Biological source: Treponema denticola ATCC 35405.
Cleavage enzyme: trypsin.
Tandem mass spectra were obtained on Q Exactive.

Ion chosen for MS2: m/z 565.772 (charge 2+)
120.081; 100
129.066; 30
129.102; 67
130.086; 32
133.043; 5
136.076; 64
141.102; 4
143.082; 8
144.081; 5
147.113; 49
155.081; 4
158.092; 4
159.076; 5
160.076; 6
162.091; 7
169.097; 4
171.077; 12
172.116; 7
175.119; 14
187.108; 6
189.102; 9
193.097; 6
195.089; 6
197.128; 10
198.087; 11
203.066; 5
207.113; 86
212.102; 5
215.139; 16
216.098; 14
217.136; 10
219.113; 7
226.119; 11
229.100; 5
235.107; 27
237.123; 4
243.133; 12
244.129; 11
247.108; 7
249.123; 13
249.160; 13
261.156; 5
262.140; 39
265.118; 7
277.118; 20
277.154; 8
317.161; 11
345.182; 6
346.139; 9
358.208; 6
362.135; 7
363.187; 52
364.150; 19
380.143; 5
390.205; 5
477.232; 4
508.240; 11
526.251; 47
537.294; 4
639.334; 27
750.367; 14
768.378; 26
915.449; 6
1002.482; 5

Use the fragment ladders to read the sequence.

A neutral mass of 1129.529 Da follows from the precursor at m/z 565.772 with charge 2+.

y-ion ladder, read starting at the C-terminus, from H2O plus a proton (19.018):
y1 147.113: +128.095 = K
y2 262.140: +115.027 = D
y3 363.187: +101.047 = T
y4 526.251: +163.064 = Y
y5 639.334: +113.083 = L/I
y6 768.378: +129.044 = E
y7 915.449: +147.071 = F
y8 1002.482: +87.033 = S
MH+ - last y ion: 128.05 = a gap that may be Q, or A + G (this step gives no order)

b series from the N-terminal end, starting value H+ (1.007):
b ion 129.066: +128.059 = a gap that may be Q, or A + G (this step gives no order)
b ion 216.098: +87.032 = S

Reading, N- to C-terminus: <128.059>SFELYTDK (unresolved stretches are given as masses). L stands for leucine or isoleucine, which have the same mass.

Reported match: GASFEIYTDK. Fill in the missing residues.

The gap of 128.059 is GA, calculated 128.059.
The peptide's calculated mass is 1129.529 Da.

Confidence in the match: secure, 99%
Identified fragments:
120.081,immonium F
129.066,b2
129.102,y1-H2O
130.086,y1-NH3
136.076,immonium Y
147.113,y1
159.076,internal AS
198.087,b3-H2O
207.113,internal SF-CO
215.139,internal EI-CO
216.098,b3
235.107,internal SF
237.123,internal YT-CO
243.133,internal EI
244.129,y2-H2O
247.108,internal YT-H2O
249.123,internal FE-CO
249.160,internal IY-CO
262.140,y2
265.118,internal YT
277.118,internal FE
277.154,internal IY
346.139,internal SFE-H2O
362.135,internal YTD-H2O
363.187,y3
364.150,internal SFE
380.143,internal YTD
390.205,internal FEI
477.232,internal SFEI
508.240,y4-H2O
526.251,y4
639.334,y5
750.367,y6-H2O
768.378,y6
915.449,y7
1002.482,y8